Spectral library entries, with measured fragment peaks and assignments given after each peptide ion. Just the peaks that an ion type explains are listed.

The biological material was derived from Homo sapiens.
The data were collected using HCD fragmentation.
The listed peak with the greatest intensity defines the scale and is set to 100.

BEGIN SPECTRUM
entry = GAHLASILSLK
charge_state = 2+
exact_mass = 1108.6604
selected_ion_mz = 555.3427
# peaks
266.127: 100 <b3>
731.470: 80 <y7>
491.311: 67 <y9++>
844.555: 64 <y8>
110.072: 56 <imm. H>
248.116: 42 <b3-H2O>
147.114: 33 <y1>
347.231: 29 <y3>
379.212: 28 <b4>
129.103: 21 <y1-H2O>
660.433: 20 <y6>
450.248: 18 <b5>
251.152: 18 <int. HL>
130.087: 18 <y1-NH3>
632.357: 15 <b7-H2O>
260.198: 15 <y2>
351.215: 15 <a4>
460.315: 13 <y4>
832.472: 12 <b9-H2O>
223.157: 12 <int. HL-CO>
537.280: 11 <b6>
650.366: 10 <b7>
850.482: 9 <b9>
763.451: 9 <b8>
201.125: 9 <int. SI>
173.129: 5 <int. SI-CO>
526.827: 5 <y10++>
546.334: 4 <precursor-H2O++>
322.188: 4 <int. AHL>
519.271: 4 <b6-H2O>
END SPECTRUM
Posterior probability: 0.99

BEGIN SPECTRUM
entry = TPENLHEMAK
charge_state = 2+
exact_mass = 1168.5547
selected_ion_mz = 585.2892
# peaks
534.764: 100 <y9++>
615.294: 41 <y5>
199.109: 40 <b2>
171.114: 40 <a2>
971.464: 38 <y8>
147.114: 32 <y1>
842.424: 31 <y7>
478.235: 29 <y4>
129.103: 29 <y1-H2O>
227.103: 22 <int. PE>
130.087: 22 <y1-NH3>
728.381: 19 <y6>
218.151: 19 <y2>
576.782: 17 <precursor-NH3++>
953.445: 17 <y8-H2O>
477.230: 17 <y8-H2O++>
411.196: 17 <b7++>
349.191: 16 <y3>
821.375: 15 <b7>
486.238: 15 <y8++>
341.148: 8 <int. PEN>
1023.476: 8 <b9>
421.718: 7 <y7++>
328.152: 7 <b3>
310.141: 7 <b3-H2O>
1068.531: 7 <y9>
110.073: 7 <imm. H>
576.289: 6 <precursor-H2O++>
181.098: 6 <b2-H2O>
267.110: 6 <int. HE>
460.223: 6 <y4-H2O>
675.318: 5 <b6-NH3>
720.332: 5 <int. PENLHE>
200.141: 5 <y2-H2O>
555.275: 5 <b5>
476.719: 4 <b8++>
591.293: 4 <int. PENLH>
442.194: 4 <b4>
END SPECTRUM
Posterior probability: 0.99